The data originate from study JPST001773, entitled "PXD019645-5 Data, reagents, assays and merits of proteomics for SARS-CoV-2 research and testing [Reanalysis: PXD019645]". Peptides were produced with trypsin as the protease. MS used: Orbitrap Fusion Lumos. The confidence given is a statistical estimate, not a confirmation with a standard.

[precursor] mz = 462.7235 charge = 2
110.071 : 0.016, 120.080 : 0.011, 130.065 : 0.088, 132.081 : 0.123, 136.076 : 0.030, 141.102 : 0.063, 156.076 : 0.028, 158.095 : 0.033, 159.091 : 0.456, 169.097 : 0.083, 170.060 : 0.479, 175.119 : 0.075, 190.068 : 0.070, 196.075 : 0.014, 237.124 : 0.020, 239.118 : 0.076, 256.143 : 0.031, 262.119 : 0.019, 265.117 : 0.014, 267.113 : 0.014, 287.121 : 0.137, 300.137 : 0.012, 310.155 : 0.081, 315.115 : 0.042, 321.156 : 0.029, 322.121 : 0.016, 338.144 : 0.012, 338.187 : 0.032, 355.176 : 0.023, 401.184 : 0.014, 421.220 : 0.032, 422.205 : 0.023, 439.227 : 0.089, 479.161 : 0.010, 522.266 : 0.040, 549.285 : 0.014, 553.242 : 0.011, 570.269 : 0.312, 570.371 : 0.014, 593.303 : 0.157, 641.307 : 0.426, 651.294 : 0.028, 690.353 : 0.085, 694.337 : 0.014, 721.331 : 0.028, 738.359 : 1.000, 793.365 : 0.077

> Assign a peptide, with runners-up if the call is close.
WPAMTYR (confidence 99%)

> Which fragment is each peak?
{"136.076": "immonium Y", "141.102": "PA-28 internal", "159.091": "immonium W", "169.097": "PA internal", "175.119": "y_1", "237.124": "TY-28 internal", "256.143": "a_2", "265.117": "TY internal", "300.137": "PAM internal", "321.156": "y_5(2+)", "355.176": "b_3", "401.184": "PAMT internal", "421.220": "y_3-18", "422.205": "y_3-17", "439.227": "y_3", "553.242": "y_4-17", "570.269": "y_4", "641.307": "y_5", "721.331": "y_6-17", "738.359": "y_6"}

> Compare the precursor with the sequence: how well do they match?
The error is +0.1 ppm, given a calculated m/z of 462.7235.

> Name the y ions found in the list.
y1, y3, y4, y5 and y6.